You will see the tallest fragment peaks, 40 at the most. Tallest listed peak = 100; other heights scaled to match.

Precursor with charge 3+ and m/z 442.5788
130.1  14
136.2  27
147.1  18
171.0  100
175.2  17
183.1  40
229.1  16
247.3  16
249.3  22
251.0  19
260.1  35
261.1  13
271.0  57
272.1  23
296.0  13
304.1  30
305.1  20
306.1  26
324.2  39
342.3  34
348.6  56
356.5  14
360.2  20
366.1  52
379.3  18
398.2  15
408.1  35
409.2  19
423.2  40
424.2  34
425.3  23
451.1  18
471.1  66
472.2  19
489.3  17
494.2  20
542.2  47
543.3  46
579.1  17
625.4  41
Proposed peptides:
#1 EVIM[Oxidation]VLMAYIK, 0.99
PTMs: oxidation on M4
Matched intensity: 21%
Cleavages seen: 7 of 10
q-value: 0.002
Order not fixed by the main ion series: E1-V2, I3-M4, V5-L6
Fragment matches:
  136.2 imm Y
  147.1 y(1)
  229.1 b(2)
  260.1 y(2)
  342.3 b(6)-18(2+) or b(3)
  423.2 y(3)
  489.3 b(4)
  494.2 y(4)
  625.4 y(5)

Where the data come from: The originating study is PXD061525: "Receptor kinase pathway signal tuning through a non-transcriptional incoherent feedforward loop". This one is from Arabidopsis thaliana. Experimental condition: treatment: CLE45 peptide; material: roots; dose: 20 nM; time: 3 h treatment; extract: anti-GFP immunoprecipitate, gel lane 15-250 kDa. The proteins were cleaved with trypsin. Instrument = Orbitrap Fusion. Fragment tolerance: 0.5 m/z.